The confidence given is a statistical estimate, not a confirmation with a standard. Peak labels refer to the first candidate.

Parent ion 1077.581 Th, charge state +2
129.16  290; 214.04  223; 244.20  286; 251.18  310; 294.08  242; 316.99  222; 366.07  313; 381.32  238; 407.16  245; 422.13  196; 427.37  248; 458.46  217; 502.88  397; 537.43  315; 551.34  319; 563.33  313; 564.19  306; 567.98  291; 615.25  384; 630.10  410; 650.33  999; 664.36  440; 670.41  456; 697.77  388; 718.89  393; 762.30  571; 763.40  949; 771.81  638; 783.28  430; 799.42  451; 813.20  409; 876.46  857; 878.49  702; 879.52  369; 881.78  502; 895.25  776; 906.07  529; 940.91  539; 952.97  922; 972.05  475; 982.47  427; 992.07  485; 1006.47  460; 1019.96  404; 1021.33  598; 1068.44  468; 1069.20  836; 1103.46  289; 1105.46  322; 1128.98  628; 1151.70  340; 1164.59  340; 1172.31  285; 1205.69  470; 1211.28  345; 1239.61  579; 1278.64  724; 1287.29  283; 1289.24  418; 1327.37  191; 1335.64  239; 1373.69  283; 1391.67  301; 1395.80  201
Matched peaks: 650.33 b6 | 763.40 b7 | 952.97 y17(2+) | 876.46 b8 | 895.25 y16(2+) | 1278.64 y11 | 878.49 y7 | 1068.44 precursor-H2O(2+) | 879.52 y7+i | 551.34 b5 | 366.07 b3 | 251.18 b2 | 1391.67 y12 | 129.16 y1-H2O | 1373.69 y12-H2O | 294.08 y2 | 422.13 y3
Peptide call: LHDKGVLLGIDDLQTNQFK
Reliability: 0.99
Competing matches: n/a
PTMs: none
Molecular formula: C96H156N26O30
Protein match: Ras GTPase-activating-like protein IQGAP2 (Iqgap2, Q3UQ44)
Residues: 1486-1504

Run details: The sample derives from Mus musculus. Sample conditions: strain: C57BL/6; material: jejunum enterocytes. Protease for the digest: trypsin. Ion dissociation was performed by HCD. Expect fragment mass errors of up to 0.5 m/z.